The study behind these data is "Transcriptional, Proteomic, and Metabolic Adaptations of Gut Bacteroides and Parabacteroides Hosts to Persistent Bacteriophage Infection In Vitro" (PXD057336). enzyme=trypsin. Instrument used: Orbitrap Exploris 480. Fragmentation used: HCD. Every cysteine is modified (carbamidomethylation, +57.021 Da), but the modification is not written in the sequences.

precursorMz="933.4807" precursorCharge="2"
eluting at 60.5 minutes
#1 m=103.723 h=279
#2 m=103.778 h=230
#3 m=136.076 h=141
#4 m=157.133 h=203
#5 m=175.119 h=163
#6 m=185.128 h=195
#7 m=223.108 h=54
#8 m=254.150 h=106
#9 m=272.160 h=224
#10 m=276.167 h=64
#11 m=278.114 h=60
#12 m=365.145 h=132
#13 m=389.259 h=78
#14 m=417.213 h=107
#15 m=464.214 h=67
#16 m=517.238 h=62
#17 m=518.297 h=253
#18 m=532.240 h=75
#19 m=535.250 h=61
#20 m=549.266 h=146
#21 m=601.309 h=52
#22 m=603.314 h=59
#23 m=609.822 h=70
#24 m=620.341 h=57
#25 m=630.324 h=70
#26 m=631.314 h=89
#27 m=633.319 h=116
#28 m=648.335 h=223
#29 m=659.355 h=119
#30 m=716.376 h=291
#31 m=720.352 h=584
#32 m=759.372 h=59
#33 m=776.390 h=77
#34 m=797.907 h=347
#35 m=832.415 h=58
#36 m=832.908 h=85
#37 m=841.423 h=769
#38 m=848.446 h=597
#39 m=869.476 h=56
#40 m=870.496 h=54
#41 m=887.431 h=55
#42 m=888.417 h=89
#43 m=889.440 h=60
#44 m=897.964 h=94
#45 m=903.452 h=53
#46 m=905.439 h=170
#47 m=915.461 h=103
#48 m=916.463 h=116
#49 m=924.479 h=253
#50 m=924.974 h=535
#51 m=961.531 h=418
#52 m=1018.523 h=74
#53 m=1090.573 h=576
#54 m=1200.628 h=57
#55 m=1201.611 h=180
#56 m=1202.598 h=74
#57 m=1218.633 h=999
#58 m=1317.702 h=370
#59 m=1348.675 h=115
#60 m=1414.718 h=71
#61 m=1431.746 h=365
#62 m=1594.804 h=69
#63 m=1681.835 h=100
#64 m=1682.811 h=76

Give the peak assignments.
immonium Y at 136.076, a2 at 157.133, y1 at 175.119, b2 at 185.128, b3-H2O at 254.150, b3 at 272.160, y2 at 276.167, internal-YN at 278.114, internal-SYN at 365.145, b4-H2O at 417.213, internal-SYNV at 464.214, y4 at 518.297, b5-NH3 at 532.240, b5 at 549.266, y10-NH3²⁺ at 601.309, y10²⁺ at 609.822, a6 at 620.341, b6-H2O at 630.324, b6-NH3 at 631.314, y5 at 633.319, b6 at 648.335, y11²⁺ at 659.355, y12²⁺ at 716.376, y6 at 720.352, b7-NH3 at 759.372, b7 at 776.390, y13²⁺ at 797.907, y14-H2O²⁺ at 832.415, y14-NH3²⁺ at 832.908, y14²⁺ at 841.423, y7 at 848.446, b8-H2O at 887.431, b8-NH3 at 888.417, y15²⁺ at 897.964, b8 at 905.439, precursor-H2O²⁺ at 924.479, precursor-NH3²⁺ at 924.974, y8 at 961.531, b9 at 1018.523, y9 at 1090.573, y10-H2O at 1200.628, y10-NH3 at 1201.611, y10 at 1218.633, y11 at 1317.702, b12 at 1348.675, y12-NH3 at 1414.718, y12 at 1431.746, y13 at 1594.804, y14 at 1681.835

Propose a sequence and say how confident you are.
ALSYNVQEIKSDELTR
Confidence: secure
Competing matches: -